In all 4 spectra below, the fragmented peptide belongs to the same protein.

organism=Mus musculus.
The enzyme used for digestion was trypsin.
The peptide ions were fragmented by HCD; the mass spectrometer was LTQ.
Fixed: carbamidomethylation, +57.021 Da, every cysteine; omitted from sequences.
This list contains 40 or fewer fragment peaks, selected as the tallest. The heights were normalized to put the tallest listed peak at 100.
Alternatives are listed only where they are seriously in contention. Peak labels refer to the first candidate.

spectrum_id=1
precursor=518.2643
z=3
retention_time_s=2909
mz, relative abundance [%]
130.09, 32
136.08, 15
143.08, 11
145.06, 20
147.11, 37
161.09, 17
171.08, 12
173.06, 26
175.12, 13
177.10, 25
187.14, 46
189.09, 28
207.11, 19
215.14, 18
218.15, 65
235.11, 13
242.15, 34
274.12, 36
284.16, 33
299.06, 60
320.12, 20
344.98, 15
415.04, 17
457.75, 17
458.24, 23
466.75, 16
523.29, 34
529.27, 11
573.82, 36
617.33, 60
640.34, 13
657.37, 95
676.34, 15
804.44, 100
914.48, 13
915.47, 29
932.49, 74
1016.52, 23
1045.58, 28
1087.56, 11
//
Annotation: 147.11: y1, 218.15: y2, 657.37: y6, 804.44: y7, 932.49: y8, 466.75: y8^2, 1045.58: y9, 523.29: y9^2, 573.82: y10^2, 617.33: y11^2, 173.06: b2, 320.12: b3, 130.09: y1-NH3, 640.34: y6-NH3, 914.48: y8-H2O, 915.47: y8-NH3, 457.75: y8-H2O^2, 458.24: y8-NH3^2, 145.06: a2, 161.09: internal-ST-CO, 171.08: internal-ST-H2O, 187.14: internal-TL-CO, 189.09: internal-ST, 207.11: internal-FS-CO, 215.14: internal-TL, 235.11: internal-FS, 242.15: internal-LQ
Match: DGFSTLQFPRGEAK
Estimated probability: 99%

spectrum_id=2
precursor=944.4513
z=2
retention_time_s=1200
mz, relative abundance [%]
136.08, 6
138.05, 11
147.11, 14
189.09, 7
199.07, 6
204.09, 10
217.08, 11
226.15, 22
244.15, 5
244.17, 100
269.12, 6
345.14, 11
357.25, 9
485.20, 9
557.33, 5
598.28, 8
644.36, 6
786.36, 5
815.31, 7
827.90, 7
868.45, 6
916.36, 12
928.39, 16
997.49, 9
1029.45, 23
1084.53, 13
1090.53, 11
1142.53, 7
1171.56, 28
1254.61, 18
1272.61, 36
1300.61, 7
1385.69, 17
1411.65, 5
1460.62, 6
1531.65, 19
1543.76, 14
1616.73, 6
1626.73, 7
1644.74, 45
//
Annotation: 147.11: y1, 244.17: y2, 357.25: y3, 557.33: y5, 644.36: y6, 868.45: y8, 997.49: y9, 1084.53: y10, 1171.56: y11, 1272.61: y12, 1385.69: y13, 1543.76: y15, 217.08: b2, 345.14: b3, 1460.62: b14, 1531.65: b15, 1644.74: b16, 226.15: y2-H2O, 827.90: y16-NH3^2, 199.07: b2-H2O, 485.20: b5-H2O, 598.28: b6-H2O, 786.36: b8-H2O, 1626.73: b16-H2O, 189.09: a2, 1616.73: a16
Match: SEQGTLTSSESHSEAIPK
Estimated probability: 99%

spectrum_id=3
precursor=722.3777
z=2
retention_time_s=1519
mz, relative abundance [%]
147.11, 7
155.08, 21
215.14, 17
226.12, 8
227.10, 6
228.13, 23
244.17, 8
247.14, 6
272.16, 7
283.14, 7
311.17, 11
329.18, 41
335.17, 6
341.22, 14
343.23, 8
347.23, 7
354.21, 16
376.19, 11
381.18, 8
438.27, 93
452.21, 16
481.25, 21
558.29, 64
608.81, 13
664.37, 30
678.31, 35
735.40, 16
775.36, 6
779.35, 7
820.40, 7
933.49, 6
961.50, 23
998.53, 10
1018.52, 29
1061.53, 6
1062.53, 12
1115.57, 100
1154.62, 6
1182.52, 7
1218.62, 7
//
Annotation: 147.11: y1, 244.17: y2, 341.22: y3, 438.27: y4, 664.37: y6, 735.40: y7, 961.50: y9, 481.25: y9^2, 1018.52: y10, 1115.57: y11, 558.29: y11^2, 608.81: y12^2, 228.13: b3, 329.18: b4, 311.17: b4-H2O, 155.08: internal-PG, 215.14: internal-IT, 227.10: internal-PE, 272.16: internal-GIT, 381.18: internal-PGPE, 452.21: internal-PGPEA
Match: GGITPGPEAPEPPPK
Estimated probability: 99%

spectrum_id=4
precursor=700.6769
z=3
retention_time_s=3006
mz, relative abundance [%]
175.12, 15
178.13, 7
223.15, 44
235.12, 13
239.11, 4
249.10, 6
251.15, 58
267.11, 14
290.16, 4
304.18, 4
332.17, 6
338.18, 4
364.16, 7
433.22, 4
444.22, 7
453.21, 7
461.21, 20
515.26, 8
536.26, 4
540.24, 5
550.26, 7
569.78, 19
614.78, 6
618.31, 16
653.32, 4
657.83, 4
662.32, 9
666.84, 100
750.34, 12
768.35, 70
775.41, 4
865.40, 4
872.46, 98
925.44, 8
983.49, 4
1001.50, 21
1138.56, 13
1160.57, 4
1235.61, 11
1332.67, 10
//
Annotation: 175.12: y1, 444.22: y4, 515.26: y5, 662.32: y6, 775.41: y7, 872.46: y8, 1001.50: y9, 1138.56: y10, 569.78: y10^2, 1235.61: y11, 618.31: y11^2, 1332.67: y12, 666.84: y12^2, 925.44: y17^2, 251.15: b2, 338.18: b3, 453.21: b4, 540.24: b5, 653.32: b6, 768.35: b7, 865.40: b8, 550.26: b10^2, 614.78: b11^2, 983.49: y9-H2O, 657.83: y12-H2O^2, 750.34: b7-H2O, 223.15: a2, 235.12: internal-PH, 239.11: internal-HE-CO, 249.10: internal-HE-H2O, 267.11: internal-HE, 332.17: internal-PPH, 364.16: internal-PHE, 461.21: internal-PPHE
Match: HLSDSLDPPHEPLFAGPDR
Estimated probability: 99%

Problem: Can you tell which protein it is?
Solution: Disks large-associated protein 4 (Dlgap4, B1AZP2).

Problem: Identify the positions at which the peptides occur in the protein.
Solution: HLSDSLDPPHEPLFAGPDR (11-29), DGFSTLQFPRGEAK (117-130), GGITPGPEAPEPPPK (624-638), SEQGTLTSSESHSEAIPK (644-661).

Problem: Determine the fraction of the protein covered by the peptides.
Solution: Residues covered: 66; residues in the protein: 992; coverage: 7%.